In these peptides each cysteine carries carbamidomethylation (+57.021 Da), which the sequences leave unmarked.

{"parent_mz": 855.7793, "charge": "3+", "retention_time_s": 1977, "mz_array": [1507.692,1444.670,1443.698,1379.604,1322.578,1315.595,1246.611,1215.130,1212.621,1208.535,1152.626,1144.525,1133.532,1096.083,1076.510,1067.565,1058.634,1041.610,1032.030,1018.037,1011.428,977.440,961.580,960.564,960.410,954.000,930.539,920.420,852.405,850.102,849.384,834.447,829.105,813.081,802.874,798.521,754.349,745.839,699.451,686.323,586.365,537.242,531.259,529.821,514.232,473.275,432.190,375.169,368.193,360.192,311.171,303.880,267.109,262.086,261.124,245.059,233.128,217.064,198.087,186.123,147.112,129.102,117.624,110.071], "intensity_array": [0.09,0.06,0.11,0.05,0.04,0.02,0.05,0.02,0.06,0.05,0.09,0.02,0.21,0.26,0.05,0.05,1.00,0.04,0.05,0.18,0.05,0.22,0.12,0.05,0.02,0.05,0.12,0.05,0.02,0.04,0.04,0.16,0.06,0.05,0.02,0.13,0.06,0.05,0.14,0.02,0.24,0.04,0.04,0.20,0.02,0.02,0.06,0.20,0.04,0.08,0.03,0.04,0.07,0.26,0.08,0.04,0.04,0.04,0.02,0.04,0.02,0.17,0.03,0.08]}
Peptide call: M[Oxidation]NLGVGAYRDDNGKPYVLPSVRK
Confidence in the match: confident, 99%
Monoisotopic mass: 2564.3169 Da; Explained intensity: 74%; Protein match: Aspartate aminotransferase, mitochondrial (GOT2, P00505); Neutral mass: 2564.316 Da; Residues whose order the peaks leave open: M1-N2, G6-A7, Y8-D11, P19-R22
Assigned peaks:
147.112,y1 +K
586.365,y5
699.451,y6 +L
798.521,y7 +V
961.580,y8 +Y
1058.634,y9 +P
529.821,y9++
954.000,y16++
1018.037,y18++ +GA
1067.565,y19++ +V
1096.083,y20++ +G
1152.626,y21++ +L
262.086,b2 +M[Oxidation]N
375.169,b3 +L
432.190,b4 +G
531.259,b5 +V
1208.535,b11
1322.578,b12 +N
1379.604,b13 +G
1507.692,b14 +K
754.349,b14++
802.874,b15++ +P
129.102,y1-H2O
1041.610,y9-NH3
198.087,b2-CH4SO
245.059,b2-NH3
311.171,b3-CH4SO
368.193,b4-CH4SO
514.232,b5-NH3
1315.595,b13-CH4SO
1443.698,b14-CH4SO
745.839,b14-NH3++
834.447,precursor-CH4SO+++
850.102,precursor-NH3+++
186.123,internal-GK
233.128,internal-PY-CO
261.124,internal-PY
360.192,internal-PYV
473.275,internal-PYVL

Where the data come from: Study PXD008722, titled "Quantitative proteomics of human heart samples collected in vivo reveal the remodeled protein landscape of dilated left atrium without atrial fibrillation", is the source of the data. Species of origin: Homo sapiens. Experimental condition: material: right atrium biopsy; clinical group: mitral valve regurgitation; fraction: 5. Protease used: trypsin. Measured on Q Exactive (HCD).